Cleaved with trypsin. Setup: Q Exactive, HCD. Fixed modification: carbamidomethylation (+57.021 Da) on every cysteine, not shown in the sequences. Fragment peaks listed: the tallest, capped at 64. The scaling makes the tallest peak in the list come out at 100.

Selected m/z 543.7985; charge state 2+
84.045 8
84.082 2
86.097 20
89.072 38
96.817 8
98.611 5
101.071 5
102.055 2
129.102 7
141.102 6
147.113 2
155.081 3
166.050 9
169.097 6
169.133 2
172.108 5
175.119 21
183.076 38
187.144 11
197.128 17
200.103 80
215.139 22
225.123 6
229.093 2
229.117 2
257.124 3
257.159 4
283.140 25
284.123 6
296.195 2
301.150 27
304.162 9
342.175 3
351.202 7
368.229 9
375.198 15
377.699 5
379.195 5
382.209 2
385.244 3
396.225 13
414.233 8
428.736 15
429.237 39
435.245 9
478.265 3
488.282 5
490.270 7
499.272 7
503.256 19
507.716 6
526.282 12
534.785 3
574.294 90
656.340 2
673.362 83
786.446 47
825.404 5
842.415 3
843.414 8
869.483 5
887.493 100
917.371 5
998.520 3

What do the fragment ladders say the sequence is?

With m/z 543.7985 and charge 2+, the precursor has a neutral mass of 1085.582 Da.

y ions read from the C-terminal end; the starting point is water plus a proton (19.018):
y1 175.119: +156.101 = R
y2 304.162: +129.043 = E
y3 375.198: +71.036 = A
y4 503.256: +128.058 = Q
y5 574.294: +71.038 = A
y6 673.362: +99.068 = V
y7 786.446: +113.084 = L/I
y8 887.493: +101.047 = T
MH+ exceeds the last y ion by 199.10, corresponding to perhaps A + Q (order unknown)

The b-ion series, read from the N-terminus, with a start of 1.007 (one proton):
b2 200.103: +199.096 = perhaps A + Q (order unknown)
b3 301.150: +101.047 = T
b4 414.233: +113.083 = L/I

From these steps alone: [gap 199.096]TLVAQAER. L is written for L/I.

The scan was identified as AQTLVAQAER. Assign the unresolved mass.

AQ weighs 199.096, for the gap of 199.096.
The peptide's calculated mass is 1085.583 Da.

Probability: 99%
Annotation: 84.05 immonium E-H2O; 86.10 immonium L/I; 101.07 immonium Q; 102.06 immonium E; 172.11 a2; 175.12 y1; 183.08 b2-NH3; 187.14 TL-CO internal; 197.13 TL-H2O internal; 200.10 b2; 215.14 TL internal; 283.14 b3-H2O; 284.12 b3-NH3; 301.15 b3; 304.16 y2; 375.20 y3; 385.24 TLVA internal; 396.23 b4-H2O; 414.23 b4; 435.25 y8-H2O 2+; 499.27 y9-H2O 2+; 503.26 y4; 574.29 y5; 656.34 y6-NH3; 673.36 y6; 786.45 y7; 869.48 y8-H2O; 887.49 y8; 998.52 y9-NH3